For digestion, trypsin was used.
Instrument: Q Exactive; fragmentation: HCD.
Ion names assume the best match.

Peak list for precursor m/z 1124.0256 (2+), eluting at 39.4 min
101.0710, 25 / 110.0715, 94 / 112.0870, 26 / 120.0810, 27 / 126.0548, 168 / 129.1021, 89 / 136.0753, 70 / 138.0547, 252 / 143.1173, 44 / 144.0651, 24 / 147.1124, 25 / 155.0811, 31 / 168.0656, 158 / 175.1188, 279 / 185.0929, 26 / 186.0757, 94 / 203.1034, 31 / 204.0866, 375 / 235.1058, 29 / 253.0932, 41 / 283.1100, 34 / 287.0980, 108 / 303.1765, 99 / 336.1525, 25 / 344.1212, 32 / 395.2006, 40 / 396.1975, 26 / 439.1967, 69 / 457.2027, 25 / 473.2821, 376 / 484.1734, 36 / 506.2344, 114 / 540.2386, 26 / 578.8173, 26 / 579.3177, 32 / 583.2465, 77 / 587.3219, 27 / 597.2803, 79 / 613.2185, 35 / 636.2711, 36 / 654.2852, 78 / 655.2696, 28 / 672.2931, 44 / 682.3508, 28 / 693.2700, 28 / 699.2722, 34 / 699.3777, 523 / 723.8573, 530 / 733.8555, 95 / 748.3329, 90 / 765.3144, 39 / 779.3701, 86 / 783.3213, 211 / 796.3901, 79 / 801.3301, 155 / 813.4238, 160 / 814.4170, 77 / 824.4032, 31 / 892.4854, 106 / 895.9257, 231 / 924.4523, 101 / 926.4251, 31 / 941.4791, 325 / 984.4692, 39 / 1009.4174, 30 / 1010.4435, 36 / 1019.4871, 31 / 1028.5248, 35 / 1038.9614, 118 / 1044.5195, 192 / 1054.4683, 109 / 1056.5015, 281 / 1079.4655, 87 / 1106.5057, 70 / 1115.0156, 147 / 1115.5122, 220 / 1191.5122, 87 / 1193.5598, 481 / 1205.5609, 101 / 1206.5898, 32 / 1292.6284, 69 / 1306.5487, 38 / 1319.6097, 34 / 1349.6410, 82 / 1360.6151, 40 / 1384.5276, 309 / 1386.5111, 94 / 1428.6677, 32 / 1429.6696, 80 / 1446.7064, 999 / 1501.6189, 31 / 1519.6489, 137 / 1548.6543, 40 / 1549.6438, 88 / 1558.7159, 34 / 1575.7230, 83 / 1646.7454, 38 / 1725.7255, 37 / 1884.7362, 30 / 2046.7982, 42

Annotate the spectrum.
175.1188 (y1 +R); 303.1765 (y2 +Q); 473.2821 (y4 +GL); 699.3777 (y6 +PE); 813.4238 (y7 +N); 941.4791 (y8 +Q); 1056.5015 (y9 +D); 1193.5598 (y10 +H); 1292.6284 (y11 +V); 1349.6410 (y12 +G); 1446.7064 (y13 +P); 723.8573 (y13 2+); 1575.7230 (y14 +E); 895.9257 (y17 2+ +GSA); 1010.4435 (y20 2+ +GGD); 1038.9614 (y21 2+ +G); 457.2027 (b6); 672.2931 (b9 +GSA); 801.3301 (b10 +E); 1054.4683 (b13 +PGV); 1306.5487 (b15 +HD); 1548.6543 (b17 +QN); 682.3508 (y6-NH3); 796.3901 (y7-NH3); 924.4523 (y8-NH3); 1429.6696 (y13-NH3); 1558.7159 (y14-NH3); 779.3701 (y14-H2O 2+); 439.1967 (b6-H2O); 583.2465 (b8-H2O); 654.2852 (b9-H2O); 783.3213 (b10-H2O); 143.1173 (a2); 1115.0156 (prec-H2O 2+); 1115.5122 (prec-NH3 2+); 155.0811 (internal-PG); 253.0932 (internal-HD); 287.0980 (internal-GGGD); 506.2344 (internal-PGVHD); 101.0710 (immonium Q); 110.0715 (immonium H); 112.0870 (immonium R-NH3)

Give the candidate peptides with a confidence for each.
GLGGGDGSAEPGVHDQNPEGLQR
Conf.: 99%

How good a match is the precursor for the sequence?
From the calculated m/z, 1124.0229, an error of +2.4 ppm follows.

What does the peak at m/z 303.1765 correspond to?
The identity of the m/z 303.1765 peak is y2: the last 2 residues (QR), charge 1+.

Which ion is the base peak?
Identity of m/z 1446.7064: y13 - the last 13 residues (PGVHDQNPEGLQR), charge 1+.

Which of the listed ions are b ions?
b6, b9, b10, b13, b15 and b17.